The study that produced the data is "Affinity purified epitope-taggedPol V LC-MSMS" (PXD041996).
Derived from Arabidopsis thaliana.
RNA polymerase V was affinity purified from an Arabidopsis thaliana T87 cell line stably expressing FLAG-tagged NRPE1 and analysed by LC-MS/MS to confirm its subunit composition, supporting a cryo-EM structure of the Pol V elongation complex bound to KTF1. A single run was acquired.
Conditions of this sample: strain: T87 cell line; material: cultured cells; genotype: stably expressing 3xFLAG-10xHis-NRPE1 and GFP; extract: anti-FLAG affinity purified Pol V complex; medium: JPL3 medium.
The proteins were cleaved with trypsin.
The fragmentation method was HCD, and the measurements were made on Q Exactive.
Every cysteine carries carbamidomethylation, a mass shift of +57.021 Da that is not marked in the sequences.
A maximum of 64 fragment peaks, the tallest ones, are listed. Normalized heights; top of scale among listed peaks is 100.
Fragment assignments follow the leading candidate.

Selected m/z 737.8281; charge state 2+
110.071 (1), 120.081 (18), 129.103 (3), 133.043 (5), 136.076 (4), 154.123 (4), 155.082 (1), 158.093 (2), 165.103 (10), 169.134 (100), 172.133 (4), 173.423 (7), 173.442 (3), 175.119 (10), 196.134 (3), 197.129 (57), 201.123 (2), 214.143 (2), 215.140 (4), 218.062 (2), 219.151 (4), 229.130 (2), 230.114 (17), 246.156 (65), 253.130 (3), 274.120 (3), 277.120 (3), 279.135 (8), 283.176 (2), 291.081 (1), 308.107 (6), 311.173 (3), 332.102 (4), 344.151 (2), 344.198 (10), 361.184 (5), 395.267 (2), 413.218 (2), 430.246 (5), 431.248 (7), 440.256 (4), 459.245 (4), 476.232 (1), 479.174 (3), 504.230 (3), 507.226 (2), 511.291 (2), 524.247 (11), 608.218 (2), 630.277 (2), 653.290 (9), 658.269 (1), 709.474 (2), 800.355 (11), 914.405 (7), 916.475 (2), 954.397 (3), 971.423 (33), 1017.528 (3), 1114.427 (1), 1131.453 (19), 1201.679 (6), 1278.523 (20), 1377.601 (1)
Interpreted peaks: a(2)+ = 169.134, y(2)+ = 246.156, b(2)+ = 197.129, y(8)+ = 971.423, y(10)+ = 1278.523, y(9)+ = 1131.453, imm. F = 120.081, y(4)+ = 524.247, y(6)+ = 800.355, b(3)+ = 344.198, y(1)+ = 175.119, y(5)+ = 653.290, y(7)+ = 914.405, int FC = 308.107, y(3)+ = 361.184, imm. C(cam) = 133.043, imm. Y = 136.076, int CGN = 332.102, int FCGN = 479.174, int FE = 277.120, b(4)+ = 504.230, y(8)-NH3+ = 954.397, y(2)-NH3+ = 229.130, y(1)-NH3+ = 158.093, int CG = 218.062, y(4)-NH3+ = 507.226, y(9)-NH3+ = 1114.427, a(4)+ = 476.232, b(6)-NH3+ = 658.269, y(11)+ = 1377.601
Putative peptide: PVFCGNFEYDAR
Confidence in the match: 99%
Modified residues: only the fixed ones; Calculated monoisotopic mass: 1473.6347 Da; Error: +4.7 ppm; Intensity explained: 76%; Residues the ladder does not order: none